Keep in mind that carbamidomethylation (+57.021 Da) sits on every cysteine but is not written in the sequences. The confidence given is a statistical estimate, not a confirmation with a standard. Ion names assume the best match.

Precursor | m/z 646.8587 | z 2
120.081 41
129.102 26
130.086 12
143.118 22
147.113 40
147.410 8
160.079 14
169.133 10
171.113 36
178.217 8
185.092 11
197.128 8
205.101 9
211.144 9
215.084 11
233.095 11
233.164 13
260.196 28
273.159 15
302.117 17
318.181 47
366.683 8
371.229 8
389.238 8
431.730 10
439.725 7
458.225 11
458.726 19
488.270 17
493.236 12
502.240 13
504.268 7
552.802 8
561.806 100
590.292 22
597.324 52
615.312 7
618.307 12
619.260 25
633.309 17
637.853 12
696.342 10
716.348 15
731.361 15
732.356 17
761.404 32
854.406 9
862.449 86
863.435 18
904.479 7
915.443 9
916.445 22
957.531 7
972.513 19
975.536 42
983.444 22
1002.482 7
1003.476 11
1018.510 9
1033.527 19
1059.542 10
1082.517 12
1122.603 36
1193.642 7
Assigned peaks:
| m/z | ion |
|---|---|
| 147.113 | y1 +K |
| 260.196 | y2 +L |
| 389.238 | y3 +E |
| 504.268 | y4 +D |
| 633.309 | y5 +E |
| 761.404 | y6 +K |
| 862.449 | y7 +T |
| 431.730 | y7(2+) |
| 975.536 | y8 +L |
| 488.270 | y8(2+) |
| 1122.603 | y9 +F |
| 561.806 | y9(2+) |
| 1193.642 | y10 +A |
| 597.324 | y10(2+) |
| 171.113 | b2 +VA |
| 318.181 | b3 +F |
| 904.479 | b8 |
| 1033.527 | b9 +E |
| 129.102 | y1-18 |
| 130.086 | y1-17 |
| 371.229 | y3-18 |
| 957.531 | y8-18 |
| 552.802 | y9-18(2+) |
| 143.118 | a2 |
| 637.853 | prec-18(2+) |
| 120.081 | immonium F |
Likeliest peptide: VAFLTKEDELK
Certainty: 99%
Elemental formula: C59H97N13O19
Monoisotopic mass: 1291.7024 Da
Precursor mass error: +0.4 ppm
Explained intensity: 60%
Probably mixed in: IPVESAPM(ox)FSAK [z=2] - b2 211.144, y6 696.342, y8 854.406, y9 983.444, y10 1082.517

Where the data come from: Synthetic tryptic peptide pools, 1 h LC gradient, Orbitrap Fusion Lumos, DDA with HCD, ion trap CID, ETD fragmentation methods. Sample conditions: run type: standard; material: synthetic tryptic peptide pool. Peptide fragmentation: HCD. The sample consists of synthetic peptides.